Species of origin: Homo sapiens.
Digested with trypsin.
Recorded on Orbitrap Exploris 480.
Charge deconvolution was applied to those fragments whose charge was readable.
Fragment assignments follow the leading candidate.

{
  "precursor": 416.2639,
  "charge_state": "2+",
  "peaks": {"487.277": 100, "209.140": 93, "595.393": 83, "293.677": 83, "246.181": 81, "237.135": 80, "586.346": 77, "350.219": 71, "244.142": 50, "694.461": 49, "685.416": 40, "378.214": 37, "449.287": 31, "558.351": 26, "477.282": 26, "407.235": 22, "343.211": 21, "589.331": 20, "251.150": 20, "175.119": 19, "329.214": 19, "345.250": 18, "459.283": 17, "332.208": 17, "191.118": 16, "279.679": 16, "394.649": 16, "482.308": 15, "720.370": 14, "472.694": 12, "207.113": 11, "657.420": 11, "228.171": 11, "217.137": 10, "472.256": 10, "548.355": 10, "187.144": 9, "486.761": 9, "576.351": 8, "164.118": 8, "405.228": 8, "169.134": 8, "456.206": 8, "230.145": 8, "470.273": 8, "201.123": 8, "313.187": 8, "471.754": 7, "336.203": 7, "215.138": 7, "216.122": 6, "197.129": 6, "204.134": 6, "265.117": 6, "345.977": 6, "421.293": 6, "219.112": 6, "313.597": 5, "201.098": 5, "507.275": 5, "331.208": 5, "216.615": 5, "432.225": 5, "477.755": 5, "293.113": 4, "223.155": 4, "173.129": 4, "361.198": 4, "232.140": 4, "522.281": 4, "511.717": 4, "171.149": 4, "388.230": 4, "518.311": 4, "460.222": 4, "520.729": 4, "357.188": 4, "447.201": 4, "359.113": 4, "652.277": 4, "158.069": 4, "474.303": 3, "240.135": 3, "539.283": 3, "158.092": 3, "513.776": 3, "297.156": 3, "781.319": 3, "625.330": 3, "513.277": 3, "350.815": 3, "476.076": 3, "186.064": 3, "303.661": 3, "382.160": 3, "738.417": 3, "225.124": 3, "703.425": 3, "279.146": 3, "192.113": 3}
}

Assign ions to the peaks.
246.181 (y(2)); 345.250 (y(3)); 482.308 (y(4)); 595.393 (y(5)); 694.461 (y(6)); 237.135 (b(2)); 350.219 (b(3)); 487.277 (b(4)); 244.142 (b(4)^2); 586.346 (b(5)); 293.677 (b(5)^2); 685.416 (b(6)); 343.211 (b(6)^2); 228.171 (y(2)-18); 332.208 (b(3)-18); 209.140 (a(2)); 459.283 (a(4)); 558.351 (a(5)); 657.420 (a(6)); 223.155 (internal-LH-28); 251.150 (internal-LH); 336.203 (internal-HVV); 449.287 (internal-VLHV)

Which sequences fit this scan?
HVLHVVK (high)

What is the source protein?
Serine-protein kinase ATM (ATM, Q13315), residues 993 to 999.

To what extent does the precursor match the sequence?
Using the theoretical m/z of 416.2636, one obtains an error of +0.7 ppm.